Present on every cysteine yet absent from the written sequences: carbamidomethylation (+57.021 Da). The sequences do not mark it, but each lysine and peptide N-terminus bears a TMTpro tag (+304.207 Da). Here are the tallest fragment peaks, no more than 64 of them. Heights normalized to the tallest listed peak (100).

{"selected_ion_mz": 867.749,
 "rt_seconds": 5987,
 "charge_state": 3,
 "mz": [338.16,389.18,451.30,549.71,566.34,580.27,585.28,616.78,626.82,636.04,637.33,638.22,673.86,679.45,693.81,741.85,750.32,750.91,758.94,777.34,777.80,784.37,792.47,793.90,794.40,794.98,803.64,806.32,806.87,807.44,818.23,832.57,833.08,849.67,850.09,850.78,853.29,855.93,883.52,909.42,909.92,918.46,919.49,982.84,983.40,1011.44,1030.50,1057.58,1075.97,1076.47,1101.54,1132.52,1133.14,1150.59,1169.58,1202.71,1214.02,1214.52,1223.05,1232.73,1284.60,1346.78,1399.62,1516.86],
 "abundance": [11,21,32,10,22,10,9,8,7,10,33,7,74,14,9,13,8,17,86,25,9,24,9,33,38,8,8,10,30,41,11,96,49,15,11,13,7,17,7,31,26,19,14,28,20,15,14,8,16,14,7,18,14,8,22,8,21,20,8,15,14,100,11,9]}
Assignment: YDLSEDAATETAM(ox)VFGELYR 90%
PTMs: oxidation on M13
Elemental formula: C108[13C]7H174N24[15N]2O40S
Intensity explained: 28%
Bonds covered: 11 of 19
Order taken from the database: Y1-A8, T9-E10
Marked peaks:
338.16 y2
451.30 y3
580.27 y4
637.33 y5
784.37 y6
883.52 y7
1030.50 y8
1101.54 y9
1202.71 y10
1169.58 b8
1399.62 b10
750.91 b11(2+)
909.42 b14(2+)
982.84 b15(2+)
1011.44 b16(2+)
1075.97 b17(2+)
1132.52 b18(2+)
1214.02 b19(2+)
741.85 b11-H2O(2+)
777.34 b12-H2O(2+)
638.22 y5 isotope

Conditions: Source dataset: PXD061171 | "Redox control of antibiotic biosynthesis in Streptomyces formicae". The sample was taken from Streptomyces formicae. Conditions of this sample: material: whole-cell biomass; medium: SFM agar; time: 5 days growth. The proteins had been digested by trypsin. MS2 spectra: CID, acquired on Orbitrap Eclipse. Fragment m/z values are accurate only to about 0.5.